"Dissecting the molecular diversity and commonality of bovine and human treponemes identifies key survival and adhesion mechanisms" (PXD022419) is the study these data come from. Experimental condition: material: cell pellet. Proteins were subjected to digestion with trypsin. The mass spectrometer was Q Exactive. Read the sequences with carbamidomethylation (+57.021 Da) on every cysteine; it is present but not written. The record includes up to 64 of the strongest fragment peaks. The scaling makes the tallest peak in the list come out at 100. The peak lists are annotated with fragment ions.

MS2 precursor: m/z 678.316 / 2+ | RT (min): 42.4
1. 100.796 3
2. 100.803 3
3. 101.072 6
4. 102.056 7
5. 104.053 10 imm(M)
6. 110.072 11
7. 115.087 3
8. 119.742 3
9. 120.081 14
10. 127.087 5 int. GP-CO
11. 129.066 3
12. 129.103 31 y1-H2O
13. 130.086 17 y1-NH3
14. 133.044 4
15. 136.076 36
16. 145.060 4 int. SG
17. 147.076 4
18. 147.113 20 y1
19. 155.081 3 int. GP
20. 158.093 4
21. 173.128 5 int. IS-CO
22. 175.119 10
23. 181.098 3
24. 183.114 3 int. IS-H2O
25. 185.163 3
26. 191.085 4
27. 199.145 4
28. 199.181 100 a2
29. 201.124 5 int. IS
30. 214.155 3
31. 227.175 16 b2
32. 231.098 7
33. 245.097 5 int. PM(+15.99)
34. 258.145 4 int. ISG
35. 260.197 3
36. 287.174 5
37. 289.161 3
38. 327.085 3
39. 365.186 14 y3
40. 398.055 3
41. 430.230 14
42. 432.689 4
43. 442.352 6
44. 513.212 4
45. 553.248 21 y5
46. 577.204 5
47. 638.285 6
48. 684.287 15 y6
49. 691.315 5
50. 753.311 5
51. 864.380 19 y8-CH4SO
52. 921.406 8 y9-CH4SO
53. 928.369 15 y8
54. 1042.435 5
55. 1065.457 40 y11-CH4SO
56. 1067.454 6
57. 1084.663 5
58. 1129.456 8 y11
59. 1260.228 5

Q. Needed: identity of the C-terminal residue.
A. The residue is lysine (K).

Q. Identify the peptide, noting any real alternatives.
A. IISGGPM(+15.99)MGMSMK
ID confidence: 95%

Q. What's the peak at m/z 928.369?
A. The peak at m/z 928.369 is y8: the last 8 residues (PMMGMSMK), charge 1+.